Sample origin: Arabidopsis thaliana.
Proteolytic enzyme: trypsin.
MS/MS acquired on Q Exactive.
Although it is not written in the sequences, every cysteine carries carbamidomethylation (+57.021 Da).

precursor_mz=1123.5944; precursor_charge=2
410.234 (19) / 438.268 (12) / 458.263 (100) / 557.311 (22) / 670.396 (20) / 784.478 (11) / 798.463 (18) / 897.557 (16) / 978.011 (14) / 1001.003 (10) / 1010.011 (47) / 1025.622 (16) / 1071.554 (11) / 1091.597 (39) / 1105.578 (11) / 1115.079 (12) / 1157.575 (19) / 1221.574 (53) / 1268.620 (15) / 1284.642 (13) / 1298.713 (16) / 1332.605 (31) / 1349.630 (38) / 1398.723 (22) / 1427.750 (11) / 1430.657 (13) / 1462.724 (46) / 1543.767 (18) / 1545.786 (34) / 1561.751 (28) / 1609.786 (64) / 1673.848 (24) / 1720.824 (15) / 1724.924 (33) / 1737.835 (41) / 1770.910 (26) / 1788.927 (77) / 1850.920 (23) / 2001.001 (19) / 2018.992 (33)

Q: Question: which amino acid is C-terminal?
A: Lysine, symbol K.

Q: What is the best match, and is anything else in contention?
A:
- VKPALQFIQGTDEM(+15.99)TIPDVK	99%

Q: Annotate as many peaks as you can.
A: [(458.263, "y4"), (557.311, "int(PALQF)"), (670.396, "int(PALQFI)"), (784.478, "b7"), (897.557, "b8"), (978.011, "y18-CH4SO++"), (1001.003, "b18++"), (1010.011, "y18++"), (1025.622, "b9"), (1091.597, "precursor-CH4SO++"), (1115.079, "precursor-NH3++"), (1157.575, "y11-CH4SO"), (1221.574, "y11"), (1298.713, "b12"), (1332.605, "y12-NH3"), (1349.630, "y12"), (1427.750, "b13"), (1462.724, "y13"), (1545.786, "y14-CH4SO"), (1609.786, "y14"), (1673.848, "y15-CH4SO"), (1720.824, "y15-NH3"), (1724.924, "b16-CH4SO"), (1737.835, "y15"), (1770.910, "b16-H2O"), (1788.927, "b16"), (1850.920, "y16"), (2001.001, "b18"), (2018.992, "y18")]

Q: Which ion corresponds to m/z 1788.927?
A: The peak at m/z 1788.927 is the ion b16, which here means the first 16 residues (VKPALQFIQGTDEMTI), charge 1+.

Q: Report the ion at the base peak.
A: m/z 458.263 is assigned as y4, that is, the last 4 residues (PDVK), charge 1+.

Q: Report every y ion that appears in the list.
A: y4, y11, y12, y13, y14, y15, y16 and y18.